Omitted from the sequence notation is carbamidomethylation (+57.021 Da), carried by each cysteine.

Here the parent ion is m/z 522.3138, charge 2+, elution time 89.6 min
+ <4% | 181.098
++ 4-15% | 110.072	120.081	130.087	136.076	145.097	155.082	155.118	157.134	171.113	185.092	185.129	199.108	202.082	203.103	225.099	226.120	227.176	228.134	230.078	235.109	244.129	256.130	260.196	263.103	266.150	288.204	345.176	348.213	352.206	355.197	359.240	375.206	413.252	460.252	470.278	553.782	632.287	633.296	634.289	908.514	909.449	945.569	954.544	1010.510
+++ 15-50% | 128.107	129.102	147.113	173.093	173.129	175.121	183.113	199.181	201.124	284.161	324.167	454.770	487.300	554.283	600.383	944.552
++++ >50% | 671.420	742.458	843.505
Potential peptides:
1. VTTAALQALR (almost certain, 99%)
Chemical formula: C45H82N14O14; Monoisotopic mass: 1042.6135 Da; Precursor error: -0.4 ppm; Cleavages seen: 9 of 9; Specificity: one end was not made by the enzyme
Peak assignments: [(145.097, "internal TA-CO"), (155.082, "internal TA-H2O"), (157.134, "internal AL-CO"), (173.093, "internal TA"), (173.129, "a2"), (175.121, "y1"), (183.113, "b2-H2O"), (185.092, "internal TT-H2O"), (185.129, "internal AL"), (201.124, "b2"), (203.103, "internal TT"), (226.120, "internal TAA-H2O"), (244.129, "internal TAA"), (284.161, "b3-H2O"), (288.204, "y2"), (345.176, "internal TTAA"), (355.197, "b4-H2O"), (359.240, "y3"), (413.252, "y8-H2O++"), (470.278, "y4-NH3"), (487.300, "y4"), (600.383, "y5"), (671.420, "y6"), (742.458, "y7"), (843.505, "y8"), (944.552, "y9")]

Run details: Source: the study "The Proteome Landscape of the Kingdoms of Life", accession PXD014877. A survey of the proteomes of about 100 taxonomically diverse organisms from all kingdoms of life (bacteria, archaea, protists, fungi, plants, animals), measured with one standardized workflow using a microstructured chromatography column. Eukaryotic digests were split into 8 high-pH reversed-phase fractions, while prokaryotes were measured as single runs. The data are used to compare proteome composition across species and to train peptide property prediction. Conditions of this sample: organism: Gallus gallus; fraction: high-pH fraction 7. Protease: trypsin. Instrument used: Q Exactive. Fragmentation used: HCD.